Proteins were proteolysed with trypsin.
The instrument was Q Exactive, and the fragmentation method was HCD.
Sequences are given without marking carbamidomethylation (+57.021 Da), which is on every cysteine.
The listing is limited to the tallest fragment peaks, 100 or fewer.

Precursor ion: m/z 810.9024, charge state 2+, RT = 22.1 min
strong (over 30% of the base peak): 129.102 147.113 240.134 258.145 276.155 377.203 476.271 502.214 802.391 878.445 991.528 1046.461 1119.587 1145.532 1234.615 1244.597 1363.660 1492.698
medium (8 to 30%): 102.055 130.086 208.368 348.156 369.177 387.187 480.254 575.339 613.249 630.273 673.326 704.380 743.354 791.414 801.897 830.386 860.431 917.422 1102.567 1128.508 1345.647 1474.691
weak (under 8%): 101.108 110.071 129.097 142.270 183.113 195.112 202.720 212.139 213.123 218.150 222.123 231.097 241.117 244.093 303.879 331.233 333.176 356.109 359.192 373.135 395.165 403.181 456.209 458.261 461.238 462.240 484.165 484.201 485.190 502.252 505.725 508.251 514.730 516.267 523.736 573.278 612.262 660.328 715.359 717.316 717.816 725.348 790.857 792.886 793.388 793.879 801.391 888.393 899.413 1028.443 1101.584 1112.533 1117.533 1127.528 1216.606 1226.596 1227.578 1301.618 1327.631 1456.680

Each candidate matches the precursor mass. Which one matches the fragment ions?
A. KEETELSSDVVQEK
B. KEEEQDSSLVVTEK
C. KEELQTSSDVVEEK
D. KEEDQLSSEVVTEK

D - KEEDQLSSEVVTEK. b and y ions matched to peaks: 10 for A, 18 for B, 12 for C and 27 for D.

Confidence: high, 99%
Ion assignments:
| m/z | ion |
|---|---|
| 129.102 | y1-H2O |
| 377.203 | y3 |
| 878.445 | y8 |
| 1145.532 | b10 |
| 1244.597 | b11 |
| 1363.660 | y12 |
| 991.528 | y9 |
| 802.391 | precursor-NH3^2 |
| 476.271 | y4 |
| 502.214 | b4 |
| 1046.461 | b9 |
| 147.113 | y1 |
| 240.134 | b2-H2O |
| 1119.587 | y10 |
| 1492.698 | y13 |
| 276.155 | y2 |
| 1234.615 | y11 |
| 258.145 | b2 |
| 791.414 | y7 |
| 801.897 | precursor-H2O^2 |
| 1345.647 | b12 |
| 743.354 | b6 |
| 130.086 | y1-NH3 |
| 1474.691 | b13 |
| 575.339 | y5 |
| 387.187 | b3 |
| 830.386 | b7 |
| 630.273 | b5 |
| 1102.567 | y10-NH3 |
| 1128.508 | b10-NH3 |
| 704.380 | y6 |
| 673.326 | b12^2 |
| 102.055 | Imm-E |
| 369.177 | b3-H2O |
| 917.422 | b8 |
| 860.431 | y8-H2O |
| 613.249 | b5-NH3 |
| 484.201 | b4-H2O |
| 101.108 | a1 |
| 715.359 | a6 |
| 1456.680 | b13-H2O |
| 1028.443 | b9-H2O |
| 1327.631 | b12-H2O |
| 1117.533 | a10 |
| 523.736 | b9^2 |
| 514.730 | b9-H2O^2 |
| 1227.578 | b11-NH3 |
| 1101.584 | y10-H2O |
| 1226.596 | b11-H2O |
| 458.261 | y4-H2O |
| 231.097 | internal TE |
| 241.117 | b2-NH3 |
| 899.413 | b8-H2O |
| 373.135 | internal EDQ |
| 359.192 | a3 |
| 1127.528 | b10-H2O |
| 725.348 | b6-H2O |
| 403.181 | internal SSEV |
| 244.093 | internal DQ |
| 612.262 | b5-H2O |
| 485.190 | b4-NH3 |
| 1216.606 | y11-H2O |